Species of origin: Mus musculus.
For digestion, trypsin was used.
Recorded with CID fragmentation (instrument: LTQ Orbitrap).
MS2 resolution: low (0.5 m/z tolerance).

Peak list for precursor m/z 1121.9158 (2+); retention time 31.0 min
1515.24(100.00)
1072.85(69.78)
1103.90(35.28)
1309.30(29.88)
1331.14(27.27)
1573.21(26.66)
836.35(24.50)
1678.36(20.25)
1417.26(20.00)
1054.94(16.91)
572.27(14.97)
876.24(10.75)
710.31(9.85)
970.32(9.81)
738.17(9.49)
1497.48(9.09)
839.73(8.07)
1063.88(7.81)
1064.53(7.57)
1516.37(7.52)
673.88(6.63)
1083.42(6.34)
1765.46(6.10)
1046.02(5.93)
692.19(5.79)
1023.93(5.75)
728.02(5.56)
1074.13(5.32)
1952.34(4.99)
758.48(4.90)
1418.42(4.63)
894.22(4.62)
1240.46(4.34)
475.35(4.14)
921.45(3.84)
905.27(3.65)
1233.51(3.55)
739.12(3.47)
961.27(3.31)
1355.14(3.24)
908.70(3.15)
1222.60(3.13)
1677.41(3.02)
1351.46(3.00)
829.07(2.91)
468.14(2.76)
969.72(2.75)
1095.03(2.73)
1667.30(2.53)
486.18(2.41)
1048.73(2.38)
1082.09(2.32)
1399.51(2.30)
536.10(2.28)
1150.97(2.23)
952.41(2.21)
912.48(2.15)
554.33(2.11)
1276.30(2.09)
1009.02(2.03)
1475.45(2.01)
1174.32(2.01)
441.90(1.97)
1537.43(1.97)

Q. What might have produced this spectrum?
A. STDSSSYPSPC[Carbamidomethyl]AS[Phospho]PS[Phospho]PPSSGK (98%)

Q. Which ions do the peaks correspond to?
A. y6 (572.27), b7 (728.02), y8-98 (738.17), y8 (836.35), y15^2 (839.73), b9-18 (894.22), y9-98 (905.27), y18-98^2 (921.45), y18^2 (970.32), b10 (1009.02), parent-98^2 (1072.85), y10 (1074.13), b12 (1240.46), b13-98 (1309.30), y12 (1331.14), y14-98 (1417.26), y14-18 (1497.48), y14 (1515.24), y14 13C (1516.37), b15-98 (1573.21), y16-98 (1667.30), y15 (1678.36), y16 (1765.46), b18 (1952.34)

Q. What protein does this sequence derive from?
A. 3'-5' RNA helicase YTHDC2 (Ythdc2, B2RR83), residues 1270 to 1290.